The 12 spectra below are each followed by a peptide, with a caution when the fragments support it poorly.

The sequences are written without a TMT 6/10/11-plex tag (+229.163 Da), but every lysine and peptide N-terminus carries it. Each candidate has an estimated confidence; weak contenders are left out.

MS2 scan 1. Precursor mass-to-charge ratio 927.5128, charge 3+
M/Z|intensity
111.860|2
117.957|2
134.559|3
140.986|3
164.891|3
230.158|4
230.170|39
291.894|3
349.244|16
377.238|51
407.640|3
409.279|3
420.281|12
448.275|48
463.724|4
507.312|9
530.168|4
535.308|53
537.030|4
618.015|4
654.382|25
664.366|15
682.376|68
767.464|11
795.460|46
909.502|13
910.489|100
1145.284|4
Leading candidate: no confident match

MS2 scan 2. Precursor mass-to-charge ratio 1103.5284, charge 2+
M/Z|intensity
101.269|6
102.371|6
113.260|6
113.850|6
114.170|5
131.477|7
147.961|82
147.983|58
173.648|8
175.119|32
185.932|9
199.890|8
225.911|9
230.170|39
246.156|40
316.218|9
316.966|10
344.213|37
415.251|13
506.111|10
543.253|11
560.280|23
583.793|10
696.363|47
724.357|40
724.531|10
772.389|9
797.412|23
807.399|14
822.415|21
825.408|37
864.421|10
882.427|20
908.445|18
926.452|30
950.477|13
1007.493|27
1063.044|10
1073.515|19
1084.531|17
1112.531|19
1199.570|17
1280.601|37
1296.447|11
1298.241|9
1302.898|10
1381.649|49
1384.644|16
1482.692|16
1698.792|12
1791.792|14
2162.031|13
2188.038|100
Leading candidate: unknown

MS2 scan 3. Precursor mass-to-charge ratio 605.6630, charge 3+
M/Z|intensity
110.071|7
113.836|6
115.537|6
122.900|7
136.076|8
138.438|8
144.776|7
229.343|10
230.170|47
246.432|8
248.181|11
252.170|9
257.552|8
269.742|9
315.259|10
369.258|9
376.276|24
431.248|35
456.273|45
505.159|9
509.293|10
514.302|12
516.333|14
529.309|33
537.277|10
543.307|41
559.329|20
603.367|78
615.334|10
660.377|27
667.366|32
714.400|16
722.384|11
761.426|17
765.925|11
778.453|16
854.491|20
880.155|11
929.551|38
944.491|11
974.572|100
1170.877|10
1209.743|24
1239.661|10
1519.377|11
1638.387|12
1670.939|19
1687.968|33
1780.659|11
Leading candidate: not identified

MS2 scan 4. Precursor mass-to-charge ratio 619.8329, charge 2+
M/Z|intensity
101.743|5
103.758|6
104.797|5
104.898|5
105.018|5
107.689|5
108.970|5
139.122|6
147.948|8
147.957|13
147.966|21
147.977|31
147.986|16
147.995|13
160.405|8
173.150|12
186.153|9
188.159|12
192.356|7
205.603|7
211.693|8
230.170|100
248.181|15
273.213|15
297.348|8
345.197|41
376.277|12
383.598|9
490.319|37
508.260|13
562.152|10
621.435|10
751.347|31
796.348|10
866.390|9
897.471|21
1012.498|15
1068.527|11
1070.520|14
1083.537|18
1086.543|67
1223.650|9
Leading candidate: unknown

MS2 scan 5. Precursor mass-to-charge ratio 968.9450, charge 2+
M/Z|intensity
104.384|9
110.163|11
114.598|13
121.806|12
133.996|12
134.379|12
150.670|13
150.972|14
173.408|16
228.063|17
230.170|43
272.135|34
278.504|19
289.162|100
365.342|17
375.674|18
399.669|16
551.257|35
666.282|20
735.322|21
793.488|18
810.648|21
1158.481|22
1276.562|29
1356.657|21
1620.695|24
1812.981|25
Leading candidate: no reliable match

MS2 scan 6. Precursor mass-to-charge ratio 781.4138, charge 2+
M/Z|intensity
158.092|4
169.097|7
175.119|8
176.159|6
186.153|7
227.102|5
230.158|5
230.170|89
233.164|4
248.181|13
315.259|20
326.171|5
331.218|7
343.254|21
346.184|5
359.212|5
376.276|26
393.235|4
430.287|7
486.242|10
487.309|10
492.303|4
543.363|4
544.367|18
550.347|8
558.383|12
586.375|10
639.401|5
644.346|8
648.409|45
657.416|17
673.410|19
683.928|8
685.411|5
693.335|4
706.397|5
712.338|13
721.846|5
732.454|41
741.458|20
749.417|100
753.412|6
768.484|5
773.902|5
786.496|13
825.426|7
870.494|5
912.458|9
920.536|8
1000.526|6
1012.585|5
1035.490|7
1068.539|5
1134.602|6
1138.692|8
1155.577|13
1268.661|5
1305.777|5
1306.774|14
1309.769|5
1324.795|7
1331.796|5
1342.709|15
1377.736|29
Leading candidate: LSGVSLPEGM[Oxidation]GGGR (confidence 98%)
Formula: C62[13C]4H113N18[15N]O22S
Source protein: Conserved oligomeric Golgi complex subunit 4 (COG4, A0A8C0REW2)
Order not shown by the fragments: P7-E8, G9-M10
Fragment annotation:
158.092 y1-NH3
175.119 y1
230.170 intact tag
315.259 a1
343.254 b1
346.184 y4
430.287 b2
486.242 y6-CH4SO
487.309 b3
558.383 a4
586.375 b4
673.410 b5
712.338 y8-CH4SO
749.417 precursor-CH4SO^2
768.484 b6-H2O
786.496 b6
825.426 y9-CH4SO
912.458 y10-CH4SO
1012.585 b8
1068.539 y12-CH4SO
1155.577 y13-CH4SO

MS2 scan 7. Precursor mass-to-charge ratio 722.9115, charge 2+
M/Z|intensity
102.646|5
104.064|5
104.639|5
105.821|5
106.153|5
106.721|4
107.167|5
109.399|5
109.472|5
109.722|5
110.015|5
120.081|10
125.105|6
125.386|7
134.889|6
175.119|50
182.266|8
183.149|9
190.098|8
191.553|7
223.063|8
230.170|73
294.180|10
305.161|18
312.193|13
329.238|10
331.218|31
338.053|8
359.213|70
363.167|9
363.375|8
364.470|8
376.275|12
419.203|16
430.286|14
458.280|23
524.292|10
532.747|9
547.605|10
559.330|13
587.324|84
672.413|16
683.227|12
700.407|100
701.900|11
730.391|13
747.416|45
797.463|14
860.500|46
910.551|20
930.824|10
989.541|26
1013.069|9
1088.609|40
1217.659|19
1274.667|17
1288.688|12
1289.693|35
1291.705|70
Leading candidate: no reliable match

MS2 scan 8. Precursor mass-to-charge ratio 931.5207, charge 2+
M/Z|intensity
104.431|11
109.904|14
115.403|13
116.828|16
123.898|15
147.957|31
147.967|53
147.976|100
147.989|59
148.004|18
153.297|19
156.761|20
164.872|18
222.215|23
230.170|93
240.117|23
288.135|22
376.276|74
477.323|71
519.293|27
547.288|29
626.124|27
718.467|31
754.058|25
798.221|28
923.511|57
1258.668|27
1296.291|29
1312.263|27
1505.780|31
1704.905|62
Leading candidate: unidentified

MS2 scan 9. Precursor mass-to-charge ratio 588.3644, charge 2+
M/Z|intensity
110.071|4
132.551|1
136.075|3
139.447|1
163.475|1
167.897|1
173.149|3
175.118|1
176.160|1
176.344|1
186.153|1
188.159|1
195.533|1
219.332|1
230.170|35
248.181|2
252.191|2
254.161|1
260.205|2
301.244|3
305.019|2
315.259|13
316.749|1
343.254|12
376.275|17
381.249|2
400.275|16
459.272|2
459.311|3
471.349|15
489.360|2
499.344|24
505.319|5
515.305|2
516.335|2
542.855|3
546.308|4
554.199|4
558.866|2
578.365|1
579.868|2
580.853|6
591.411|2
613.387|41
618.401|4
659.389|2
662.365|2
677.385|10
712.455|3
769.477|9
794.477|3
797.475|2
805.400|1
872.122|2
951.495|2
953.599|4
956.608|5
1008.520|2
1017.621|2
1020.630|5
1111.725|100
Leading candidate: not identified

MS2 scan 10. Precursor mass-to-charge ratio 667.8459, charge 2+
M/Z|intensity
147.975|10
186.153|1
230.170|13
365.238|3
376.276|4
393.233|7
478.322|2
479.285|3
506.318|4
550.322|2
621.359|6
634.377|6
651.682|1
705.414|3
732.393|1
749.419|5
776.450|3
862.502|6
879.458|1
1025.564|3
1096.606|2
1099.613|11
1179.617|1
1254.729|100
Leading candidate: unassigned

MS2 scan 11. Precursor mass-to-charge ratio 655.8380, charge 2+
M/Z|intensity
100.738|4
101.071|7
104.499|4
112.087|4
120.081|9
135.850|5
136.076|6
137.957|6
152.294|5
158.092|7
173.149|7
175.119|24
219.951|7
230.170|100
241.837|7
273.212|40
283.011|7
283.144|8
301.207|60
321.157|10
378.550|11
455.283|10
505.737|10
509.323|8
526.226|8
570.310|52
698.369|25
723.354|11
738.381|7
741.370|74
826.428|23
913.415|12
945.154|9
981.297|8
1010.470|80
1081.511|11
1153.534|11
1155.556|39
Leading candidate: APGDQQFYR (confidence 98%)
Formula: C56[13C]4H88N15[15N]O17
Order not shown by the fragments: F7-Y8
Fragment annotation:
101.071 imm Q
112.087 imm R-NH3
120.081 imm F
136.076 imm Y
158.092 y1-NH3
175.119 y1
230.170 intact tag
273.212 a1
301.207 b1
321.157 y2-NH3
455.283 b3
505.737 y8^2
526.226 internal-PGDQQ
570.310 b4
698.369 b5
741.370 y5
826.428 b6
913.415 y7
1010.470 y8

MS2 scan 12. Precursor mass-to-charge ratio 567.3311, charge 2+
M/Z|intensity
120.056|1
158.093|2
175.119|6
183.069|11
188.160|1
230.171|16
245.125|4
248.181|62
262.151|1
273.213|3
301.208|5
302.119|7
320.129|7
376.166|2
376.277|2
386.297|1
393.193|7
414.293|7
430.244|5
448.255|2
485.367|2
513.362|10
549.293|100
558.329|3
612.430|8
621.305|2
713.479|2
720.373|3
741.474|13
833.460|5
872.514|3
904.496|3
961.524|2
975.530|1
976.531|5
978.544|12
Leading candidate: unidentified

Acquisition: Sample origin: Canis lupus familiaris. The digestion used trypsin. MS instrument: Orbitrap Fusion Lumos.